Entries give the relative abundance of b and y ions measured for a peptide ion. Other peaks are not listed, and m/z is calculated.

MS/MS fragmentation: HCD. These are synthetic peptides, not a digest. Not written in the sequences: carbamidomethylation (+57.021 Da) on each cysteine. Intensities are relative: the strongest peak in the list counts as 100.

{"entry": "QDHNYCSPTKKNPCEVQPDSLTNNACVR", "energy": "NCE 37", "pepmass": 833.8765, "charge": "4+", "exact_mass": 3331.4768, "peakList": [[175.119,20,"y1"],[244.093,3,"b2"],[274.187,7,"y2"],[381.152,9,"b3"],[434.218,13,"y3"],[495.195,8,"b4"],[505.255,18,"y4"],[524.240,4,"b13^3"],[619.298,22,"y5"],[623.796,5,"y11^2"],[658.258,8,"b5"],[733.341,37,"y6"],[737.331,4,"b12^2"],[818.289,3,"b6"],[834.389,100,"y7"],[892.416,3,"y23^3"],[905.321,6,"b7"],[930.422,5,"y16^2"],[947.473,11,"y8"],[1034.505,36,"y9"],[1103.421,3,"b9"],[1149.532,15,"y10"],[1246.584,69,"y11"],[1357.600,3,"b23^2"]]}

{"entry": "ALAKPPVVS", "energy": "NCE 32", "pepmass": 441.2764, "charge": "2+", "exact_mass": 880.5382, "peakList": [[106.050,35,"y1"],[185.128,36,"b2"],[205.118,38,"y2"],[241.160,5,"b5^2"],[256.166,9,"b3"],[289.687,43,"b6^2"],[384.261,14,"b4"],[401.239,4,"y4"],[481.313,29,"b5"],[498.292,97,"y5"],[578.366,5,"b6"],[626.387,6,"y6"],[677.434,100,"b7"],[697.424,25,"y7"],[776.503,8,"b8"]]}

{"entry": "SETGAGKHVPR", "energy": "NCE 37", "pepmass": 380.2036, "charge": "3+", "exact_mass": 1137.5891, "peakList": [[175.119,66,"y1"],[186.124,32,"y3^2"],[217.082,24,"b2"],[254.653,38,"y4^2"],[272.172,89,"y2"],[318.701,4,"y5^2"],[347.211,12,"y6^2"],[371.240,47,"y3"],[382.730,10,"y7^2"],[411.241,18,"y8^2"],[461.764,10,"y9^2"],[508.299,100,"y4"],[636.394,13,"y5"],[693.415,35,"y6"],[764.453,14,"y7"],[821.474,14,"y8"]]}

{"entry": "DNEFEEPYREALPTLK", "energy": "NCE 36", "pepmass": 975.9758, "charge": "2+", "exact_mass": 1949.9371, "peakList": [[147.113,55,"y1"],[230.077,67,"b2"],[260.197,59,"y2"],[359.120,69,"b3"],[361.245,19,"y3"],[458.297,100,"y4"],[506.188,13,"b4"],[571.381,9,"y5"],[594.343,4,"y10^2"],[635.231,8,"b5"],[642.419,3,"y6"],[655.270,3,"b10^2"],[764.273,3,"b6"],[796.920,3,"y13^2"],[927.562,7,"y8"],[1180.491,7,"b9"],[1187.678,49,"y10"],[1309.533,11,"b10"],[1316.721,16,"y11"],[1380.570,33,"b11"],[1445.763,14,"y12"],[1493.654,41,"b12"],[1592.832,7,"y13"]]}

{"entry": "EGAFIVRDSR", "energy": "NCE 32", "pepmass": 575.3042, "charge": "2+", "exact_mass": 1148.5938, "peakList": [[175.119,9,"y1"],[187.071,4,"b2"],[258.108,5,"b3"],[262.151,100,"y2"],[373.219,1,"y6^2"],[377.178,5,"y3"],[405.177,4,"b4"],[446.754,2,"y7^2"],[482.272,1,"y8^2"],[510.783,17,"y9^2"],[518.261,2,"b5"],[632.347,1,"y5"],[745.432,1,"y6"],[773.430,2,"b7"],[888.457,61,"b8"],[975.489,2,"b9"]]}

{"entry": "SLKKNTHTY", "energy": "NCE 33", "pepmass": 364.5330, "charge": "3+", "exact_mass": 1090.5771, "peakList": [[182.081,100,"y1"],[201.123,11,"b2"],[283.129,53,"y2"],[405.235,24,"b7^2"],[420.188,20,"y3"],[446.238,30,"y7^2"],[521.235,9,"y4"],[635.278,13,"y5"],[763.373,28,"y6"]]}

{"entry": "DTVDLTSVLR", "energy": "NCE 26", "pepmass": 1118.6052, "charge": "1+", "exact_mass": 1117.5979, "peakList": [[175.119,16,"y1"],[431.177,3,"b4"],[474.303,3,"y4"],[544.261,5,"b5"],[575.351,2,"y5"],[645.309,5,"b6"],[688.435,100,"y6"],[803.462,3,"y7"],[831.409,4,"b8"],[1003.578,82,"y9"]]}

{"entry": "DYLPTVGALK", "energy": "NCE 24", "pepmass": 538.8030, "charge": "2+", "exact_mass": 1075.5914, "peakList": [[279.098,73,"b2"],[343.216,19,"y7^2"],[388.255,2,"y4"],[392.182,14,"b3"],[399.758,15,"y8^2"],[487.324,1,"y5"],[588.372,2,"y6"],[685.424,100,"y7"],[798.508,15,"y8"]]}

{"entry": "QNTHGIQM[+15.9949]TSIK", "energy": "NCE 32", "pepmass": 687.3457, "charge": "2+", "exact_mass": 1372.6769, "peakList": [[147.113,82,"y1"],[243.109,39,"b2"],[260.197,37,"y2"],[344.156,20,"b3"],[347.229,29,"y3"],[448.277,27,"y4"],[463.711,6,"b8^2"],[481.215,12,"b4"],[515.771,45,"y9^2"],[538.237,6,"b5"],[566.295,22,"y10^2"],[595.312,16,"y5"],[614.293,4,"b11^2"],[623.316,20,"y11^2"],[651.321,14,"b6"],[723.371,24,"y6"],[779.379,10,"b7"],[836.455,16,"y7"],[893.476,100,"y8"],[926.415,4,"b8"],[1030.535,35,"y9"],[1114.495,4,"b10"],[1131.583,22,"y10"],[1227.579,8,"b11"]]}

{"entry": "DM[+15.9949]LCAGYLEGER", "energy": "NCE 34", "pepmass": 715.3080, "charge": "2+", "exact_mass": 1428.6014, "peakList": [[175.119,19,"y1"],[263.070,100,"b2"],[304.162,2,"y2"],[361.183,24,"y3"],[376.154,23,"b3"],[490.226,12,"y4"],[527.735,1,"y9^2"],[536.184,2,"b4"],[603.310,16,"y5"],[766.373,10,"y6"],[823.394,48,"y7"],[894.432,49,"y8"],[1054.462,47,"y9"],[1167.546,25,"y10"]]}

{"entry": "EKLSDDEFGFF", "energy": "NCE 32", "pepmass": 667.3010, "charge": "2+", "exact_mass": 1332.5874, "peakList": [[166.086,100,"y1"],[258.145,5,"b2"],[313.155,31,"y2"],[370.176,2,"y3"],[371.229,9,"b3"],[458.261,4,"b4"],[573.288,6,"b5"],[688.315,8,"b6"],[817.357,11,"b7"],[964.426,7,"b8"],[1021.447,33,"b9"],[1168.516,12,"b10"]]}

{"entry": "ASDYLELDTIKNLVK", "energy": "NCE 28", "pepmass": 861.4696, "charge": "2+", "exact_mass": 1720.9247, "peakList": [[147.113,51,"y1"],[159.076,7,"b2"],[246.181,35,"y2"],[274.103,70,"b3"],[359.265,13,"y3"],[437.167,65,"b4"],[473.308,35,"y4"],[522.327,3,"y9^2"],[550.251,46,"b5"],[586.848,17,"y10^2"],[601.403,37,"y5"],[625.319,1,"b11^2"],[643.390,33,"y11^2"],[679.293,40,"b6"],[682.341,16,"b12^2"],[714.487,16,"y6"],[724.922,59,"y12^2"],[738.883,11,"b13^2"],[782.435,36,"y13^2"],[788.417,2,"b14^2"],[792.377,17,"b7"],[815.535,41,"y7"],[825.951,20,"y14^2"],[907.404,10,"b8"],[930.562,77,"y8"],[1008.452,8,"b9"],[1043.646,79,"y9"],[1121.536,5,"b10"],[1172.688,100,"y10"],[1249.631,2,"b11"],[1285.773,41,"y11"],[1363.674,12,"b12"],[1448.836,5,"y12"],[1476.758,16,"b13"],[1563.863,2,"y13"],[1575.826,14,"b14"]]}